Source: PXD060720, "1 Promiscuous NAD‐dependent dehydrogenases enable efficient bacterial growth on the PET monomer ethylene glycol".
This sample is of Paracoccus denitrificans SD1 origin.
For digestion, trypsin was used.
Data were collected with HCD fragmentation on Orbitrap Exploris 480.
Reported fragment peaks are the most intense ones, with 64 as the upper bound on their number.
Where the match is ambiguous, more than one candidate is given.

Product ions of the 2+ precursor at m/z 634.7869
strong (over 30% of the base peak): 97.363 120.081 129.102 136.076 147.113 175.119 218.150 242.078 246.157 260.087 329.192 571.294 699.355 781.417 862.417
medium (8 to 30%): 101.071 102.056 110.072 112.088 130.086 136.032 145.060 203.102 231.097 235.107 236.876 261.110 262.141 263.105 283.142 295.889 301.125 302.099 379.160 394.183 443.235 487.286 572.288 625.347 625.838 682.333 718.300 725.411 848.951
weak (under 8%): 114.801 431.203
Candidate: GSDFYQQNPGR [near certain]
PTMs: none; Molecular formula: C54H77N17O19; Monoisotopic mass: 1267.5582 Da; Precursor mass error: +0.9 ppm; Intensity explained: 51%; Protein: sn-glycerol-3-phosphate-binding periplasmic protein UgpB (Pden_4190, A1B9R0); Species: Paracoccus denitrificans; Observed mass: 1267.559 Da
Ion assignments:
* 101.071 = Imm-Q
* 112.088 = Imm-R-NH3
* 120.081 = Imm-F
* 136.076 = Imm-Y
* 145.060 = b2
* 175.119 = y1
* 242.078 = b3-H2O
* 260.087 = b3
* 329.192 = y3
* 443.235 = y4
* 571.294 = y5
* 682.333 = y6-NH3
* 699.355 = y6
* 862.417 = y7